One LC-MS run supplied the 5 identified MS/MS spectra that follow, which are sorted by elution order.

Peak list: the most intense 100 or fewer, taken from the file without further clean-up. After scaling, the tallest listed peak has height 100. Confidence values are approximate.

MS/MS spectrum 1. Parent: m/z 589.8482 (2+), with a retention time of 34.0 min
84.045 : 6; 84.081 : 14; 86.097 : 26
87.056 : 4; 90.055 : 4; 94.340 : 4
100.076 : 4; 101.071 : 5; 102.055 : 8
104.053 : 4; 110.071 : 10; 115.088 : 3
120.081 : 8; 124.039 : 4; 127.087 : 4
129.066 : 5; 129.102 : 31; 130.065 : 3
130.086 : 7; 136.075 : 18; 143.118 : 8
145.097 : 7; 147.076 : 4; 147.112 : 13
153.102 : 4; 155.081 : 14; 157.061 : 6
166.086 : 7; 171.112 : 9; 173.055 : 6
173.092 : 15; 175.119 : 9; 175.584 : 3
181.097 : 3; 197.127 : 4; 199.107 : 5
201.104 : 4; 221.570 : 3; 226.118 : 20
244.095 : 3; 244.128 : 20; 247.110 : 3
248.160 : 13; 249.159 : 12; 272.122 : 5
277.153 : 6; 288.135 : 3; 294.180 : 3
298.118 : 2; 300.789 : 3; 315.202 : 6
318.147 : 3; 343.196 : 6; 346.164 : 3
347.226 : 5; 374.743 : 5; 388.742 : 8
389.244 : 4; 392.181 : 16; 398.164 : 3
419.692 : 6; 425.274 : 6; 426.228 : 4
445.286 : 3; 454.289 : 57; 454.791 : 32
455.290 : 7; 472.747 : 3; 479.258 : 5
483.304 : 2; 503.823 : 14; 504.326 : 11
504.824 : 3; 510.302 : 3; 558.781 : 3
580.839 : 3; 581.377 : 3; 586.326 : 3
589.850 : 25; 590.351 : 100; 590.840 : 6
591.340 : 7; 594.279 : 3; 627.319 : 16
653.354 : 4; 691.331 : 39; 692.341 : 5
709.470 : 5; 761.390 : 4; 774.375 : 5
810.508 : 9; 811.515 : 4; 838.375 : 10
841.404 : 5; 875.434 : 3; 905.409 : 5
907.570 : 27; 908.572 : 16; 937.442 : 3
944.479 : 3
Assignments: 425.274 is y4, 581.377 is y5 +R, 709.470 is y6 +K, 810.508 is y7 +T, 907.570 is y8 +P, 454.289 is y8++, 503.823 is y9++ +V, 173.055 is b2 +GD, 272.122 is b3 +V, 445.286 is y8-H2O++, 244.128 is a3, 580.839 is p-H2O++, 589.850 is p++, 294.180 is internal PPV, 483.304 is internal PTKR, 84.081 is imm(K-NH3), 86.097 is imm(L/I), 454.791 is y8++ iso1, 455.290 is y8++ iso2, 504.326 is y9++ iso1, 504.824 is y9++ iso2, 811.515 is y7 iso1, 908.572 is y8 iso1
Leading candidate: GDVPTKRPPVL
Match confidence: 0.99
Modifications: none; Explained intensity: 33%; Organism: Homo sapiens

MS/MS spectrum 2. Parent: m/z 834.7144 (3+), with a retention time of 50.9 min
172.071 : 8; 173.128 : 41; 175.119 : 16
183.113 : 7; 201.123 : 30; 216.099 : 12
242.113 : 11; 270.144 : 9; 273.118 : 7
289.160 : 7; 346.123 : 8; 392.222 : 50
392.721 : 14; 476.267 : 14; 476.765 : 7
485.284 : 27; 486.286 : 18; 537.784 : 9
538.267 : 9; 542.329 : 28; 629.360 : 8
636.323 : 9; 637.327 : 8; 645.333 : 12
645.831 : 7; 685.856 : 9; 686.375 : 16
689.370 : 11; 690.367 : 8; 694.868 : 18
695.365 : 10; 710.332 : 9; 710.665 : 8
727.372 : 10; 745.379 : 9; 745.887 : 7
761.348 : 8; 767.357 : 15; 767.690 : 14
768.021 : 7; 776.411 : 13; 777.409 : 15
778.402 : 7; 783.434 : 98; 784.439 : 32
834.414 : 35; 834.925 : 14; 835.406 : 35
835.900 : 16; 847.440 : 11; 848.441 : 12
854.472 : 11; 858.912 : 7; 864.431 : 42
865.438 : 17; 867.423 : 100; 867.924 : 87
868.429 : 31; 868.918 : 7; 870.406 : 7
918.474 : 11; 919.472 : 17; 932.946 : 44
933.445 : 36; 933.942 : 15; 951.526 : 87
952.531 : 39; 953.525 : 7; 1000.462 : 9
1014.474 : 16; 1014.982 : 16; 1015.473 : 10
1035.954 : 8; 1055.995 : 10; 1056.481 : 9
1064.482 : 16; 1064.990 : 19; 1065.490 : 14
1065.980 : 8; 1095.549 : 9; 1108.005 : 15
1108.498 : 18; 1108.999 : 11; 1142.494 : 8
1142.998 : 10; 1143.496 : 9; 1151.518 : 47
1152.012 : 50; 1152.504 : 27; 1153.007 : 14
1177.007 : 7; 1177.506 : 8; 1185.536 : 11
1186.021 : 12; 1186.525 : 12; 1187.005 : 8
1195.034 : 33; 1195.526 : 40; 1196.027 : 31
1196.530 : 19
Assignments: 727.372 is b7, 864.431 is b8 +H, 537.784 is b10++ +PL, 645.333 is b12++ +NT, 694.868 is b13++ +V, 745.379 is b14++ +T, 867.423 is b16++ +ED, 932.946 is b17++ +M, 1014.474 is b18++ +Y, 242.113 is y3-H2O, 710.332 is b7-NH3, 636.323 is b12-H2O++, 685.856 is b13-H2O++, 1055.995 is b19-H2O++, 1056.481 is b19-NH3++, 1185.536 is b22-NH3++, 273.118 is internal TNG, 346.123 is internal TED, 645.831 is b12++ iso1, 695.365 is b13++ iso1, 745.887 is b14++ iso1, 865.438 is b8 iso1, 867.924 is b16++ iso1, 868.429 is b16++ iso2, 933.445 is b17++ iso1, 933.942 is b17++ iso2, 1014.982 is b18++ iso1
Leading candidate: SRPEAVSHPLNTVTEDMYTNGSP
Match confidence: 0.90
Modifications: none; Explained intensity: 30%; Organism: Homo sapiens

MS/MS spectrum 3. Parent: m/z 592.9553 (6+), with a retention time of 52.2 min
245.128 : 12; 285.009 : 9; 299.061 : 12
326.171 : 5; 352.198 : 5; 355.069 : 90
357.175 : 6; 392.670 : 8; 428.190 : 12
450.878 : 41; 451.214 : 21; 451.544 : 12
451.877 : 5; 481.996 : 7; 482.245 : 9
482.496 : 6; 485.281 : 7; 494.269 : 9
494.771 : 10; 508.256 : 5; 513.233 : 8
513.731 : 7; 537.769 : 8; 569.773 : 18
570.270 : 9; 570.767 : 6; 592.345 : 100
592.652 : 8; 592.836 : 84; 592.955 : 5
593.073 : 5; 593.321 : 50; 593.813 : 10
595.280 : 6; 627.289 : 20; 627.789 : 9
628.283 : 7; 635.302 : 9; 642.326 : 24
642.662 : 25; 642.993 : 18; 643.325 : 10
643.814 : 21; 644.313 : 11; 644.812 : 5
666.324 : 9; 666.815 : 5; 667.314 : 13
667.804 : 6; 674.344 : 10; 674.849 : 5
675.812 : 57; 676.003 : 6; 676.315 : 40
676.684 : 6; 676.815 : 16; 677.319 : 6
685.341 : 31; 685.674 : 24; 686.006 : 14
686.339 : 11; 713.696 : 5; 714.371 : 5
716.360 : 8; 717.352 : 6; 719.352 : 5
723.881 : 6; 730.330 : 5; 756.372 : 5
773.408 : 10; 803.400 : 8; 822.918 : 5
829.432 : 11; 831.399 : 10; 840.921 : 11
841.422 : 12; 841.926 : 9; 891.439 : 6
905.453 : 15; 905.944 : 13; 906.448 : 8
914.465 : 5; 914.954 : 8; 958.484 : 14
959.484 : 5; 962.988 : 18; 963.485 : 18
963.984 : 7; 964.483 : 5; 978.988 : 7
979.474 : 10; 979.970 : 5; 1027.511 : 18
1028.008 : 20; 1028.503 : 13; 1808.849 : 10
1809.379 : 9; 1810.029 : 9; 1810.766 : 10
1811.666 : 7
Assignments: 730.330 is y6, 513.233 is y9++ +SAH, 569.773 is y10++ +L, 627.289 is y11++ +D, 675.812 is y12++ +P, 450.878 is y12+++, 245.128 is b2 +PF, 392.670 is b7++, 428.190 is b8++ +A, 962.988 is b17++, 642.326 is b17+++, 1027.511 is b18++ +E, 685.341 is b18+++, 643.814 is y12-CH4SO++, 666.815 is y12-H2O++, 326.171 is internal PDL, 451.214 is y12+++ iso1, 451.544 is y12+++ iso2, 451.877 is y12+++ iso3, 513.731 is y9++ iso1, 570.270 is y10++ iso1, 570.767 is y10++ iso2, 627.789 is y11++ iso1, 642.662 is b17+++ iso1, 642.993 is b17+++ iso2, 643.325 is b17+++ iso3, 644.313 is y12-CH4SO++ iso1, 644.812 is y12-CH4SO++ iso2, 667.314 is y12-H2O++ iso1, 676.315 is y12++ iso1, 676.815 is y12++ iso2, 677.319 is y12++ iso3, 685.674 is b18+++ iso1, 686.006 is b18+++ iso2, 686.339 is b18+++ iso3, 963.485 is b17++ iso1, 963.984 is b17++ iso2, 964.483 is b17++ iso3, 1028.008 is b18++ iso1, 1028.503 is b18++ iso2
Leading candidate: PFSNSHNALKLRFPAEDEFPDLSAHNNHM(+15.99)AK with an M+2 precursor
Match confidence: 0.90
Modifications: oxidation on M29; Explained intensity: 45%; Organism: Homo sapiens

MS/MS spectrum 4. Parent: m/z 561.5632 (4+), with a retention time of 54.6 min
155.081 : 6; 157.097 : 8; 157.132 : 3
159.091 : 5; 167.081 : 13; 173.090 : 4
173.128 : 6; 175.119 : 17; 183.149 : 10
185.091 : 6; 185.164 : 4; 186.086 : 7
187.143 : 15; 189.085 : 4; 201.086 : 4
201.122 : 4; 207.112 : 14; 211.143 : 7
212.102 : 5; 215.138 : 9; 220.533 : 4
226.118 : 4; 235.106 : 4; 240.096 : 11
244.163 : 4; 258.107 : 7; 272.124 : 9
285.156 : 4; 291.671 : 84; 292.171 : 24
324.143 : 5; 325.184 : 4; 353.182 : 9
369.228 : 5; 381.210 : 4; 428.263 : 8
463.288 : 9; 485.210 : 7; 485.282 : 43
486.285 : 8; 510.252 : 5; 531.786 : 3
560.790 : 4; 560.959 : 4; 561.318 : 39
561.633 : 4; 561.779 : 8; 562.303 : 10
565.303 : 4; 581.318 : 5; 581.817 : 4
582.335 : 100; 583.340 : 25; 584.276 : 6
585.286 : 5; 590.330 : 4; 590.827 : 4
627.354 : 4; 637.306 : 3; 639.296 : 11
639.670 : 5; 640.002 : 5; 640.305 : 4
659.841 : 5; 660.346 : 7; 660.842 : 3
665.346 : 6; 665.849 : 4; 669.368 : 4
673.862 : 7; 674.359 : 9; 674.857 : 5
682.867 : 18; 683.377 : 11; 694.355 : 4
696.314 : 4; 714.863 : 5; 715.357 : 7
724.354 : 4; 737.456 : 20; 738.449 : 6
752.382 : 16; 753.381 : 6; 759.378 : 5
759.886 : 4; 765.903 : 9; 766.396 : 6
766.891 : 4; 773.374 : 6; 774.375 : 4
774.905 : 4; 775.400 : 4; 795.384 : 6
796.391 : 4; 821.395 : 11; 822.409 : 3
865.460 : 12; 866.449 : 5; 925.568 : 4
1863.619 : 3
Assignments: 175.119 is y1 +R, 428.263 is y4 +GPV, 485.282 is y5 +G, 582.335 is y6 +P, 291.671 is y6++, 201.086 is b2 +EA, 485.210 is b4 +FH, 584.276 is b5 +V, 590.330 is b11++, 682.867 is b13++ +GQ, 774.905 is b15++ +PS, 565.303 is y6-NH3, 752.382 is b7-NH3, 531.786 is b10-H2O++, 581.318 is b11-H2O++, 673.862 is b13-H2O++, 674.359 is b13-NH3++, 765.903 is b15-H2O++, 173.090 is a2, 155.081 is internal PG, 157.097 is internal VG, 167.081 is internal PS-H2O, 173.128 is internal SI-CO, 183.149 is internal PI-CO, 185.091 is internal PS, 186.086 is internal GQ, 201.122 is internal SI, 211.143 is internal PI, 212.102 is internal PGG, 226.118 is internal QP, 285.156 is internal VGQ, 325.184 is internal IPGG, 292.171 is y6++ iso1, 486.285 is y5 iso1, 581.817 is b11-H2O++ iso1, 583.340 is y6 iso1, 590.827 is b11++ iso1, 674.857 is b13-NH3++ iso1, 753.381 is b7-NH3 iso1, 775.400 is b15++ iso1
Leading candidate: EAFHVGKTPIVGQPSIPGGPVR
Match confidence: 0.99
Modifications: none; Explained intensity: 56%; Organism: Bos taurus

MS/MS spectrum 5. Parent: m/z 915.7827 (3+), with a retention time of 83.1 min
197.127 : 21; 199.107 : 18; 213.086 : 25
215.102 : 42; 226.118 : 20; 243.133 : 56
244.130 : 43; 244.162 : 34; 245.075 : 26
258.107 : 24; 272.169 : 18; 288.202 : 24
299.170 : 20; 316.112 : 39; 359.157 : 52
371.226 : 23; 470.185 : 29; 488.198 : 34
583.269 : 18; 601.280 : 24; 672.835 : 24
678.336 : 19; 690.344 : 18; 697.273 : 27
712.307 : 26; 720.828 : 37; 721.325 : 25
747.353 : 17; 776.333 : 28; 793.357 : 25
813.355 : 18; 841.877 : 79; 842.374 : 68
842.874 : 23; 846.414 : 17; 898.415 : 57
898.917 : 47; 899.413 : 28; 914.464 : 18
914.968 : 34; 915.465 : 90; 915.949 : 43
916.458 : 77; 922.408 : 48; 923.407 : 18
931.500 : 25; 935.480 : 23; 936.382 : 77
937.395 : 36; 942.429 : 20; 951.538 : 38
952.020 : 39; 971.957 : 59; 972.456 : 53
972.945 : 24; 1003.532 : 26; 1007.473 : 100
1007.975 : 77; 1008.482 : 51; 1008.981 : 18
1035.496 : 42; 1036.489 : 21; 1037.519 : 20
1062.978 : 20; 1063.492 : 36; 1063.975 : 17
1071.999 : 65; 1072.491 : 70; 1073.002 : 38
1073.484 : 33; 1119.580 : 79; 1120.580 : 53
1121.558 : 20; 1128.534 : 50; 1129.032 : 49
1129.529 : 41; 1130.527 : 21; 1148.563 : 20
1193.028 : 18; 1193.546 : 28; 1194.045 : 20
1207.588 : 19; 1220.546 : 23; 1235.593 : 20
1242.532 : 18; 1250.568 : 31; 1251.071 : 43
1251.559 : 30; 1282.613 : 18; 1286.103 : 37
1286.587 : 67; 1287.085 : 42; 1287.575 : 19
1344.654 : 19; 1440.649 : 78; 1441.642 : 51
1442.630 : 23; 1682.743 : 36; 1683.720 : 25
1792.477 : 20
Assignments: 288.202 is y2 +LR, 678.336 is y6, 793.357 is y7 +D, 922.408 is y8 +E, 1035.496 is y9 +L, 1148.563 is y10 +L, 1235.593 is y11 +S, 371.226 is b3 +KEI, 1003.532 is b8, 776.333 is y7-NH3, 846.414 is b14-H2O++, 1220.546 is b21-NH3++, 923.407 is y8 iso1
Leading candidate: KEIEKFLDPDMYSLLEDSTSDLR with an M+1 precursor
Match confidence: 0.90
Modifications: none; Explained intensity: 9%; Organism: Homo sapiens

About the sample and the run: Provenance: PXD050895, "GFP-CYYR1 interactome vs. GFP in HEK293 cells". In terms of species, the sample is from Homo sapiens. Conditions of this sample: strain: HEK293; material: cell lysate; extract: GFP-Trap affinity pull-down. The proteins had been digested by trypsin. Instrument: Q Exactive HF-X, HCD.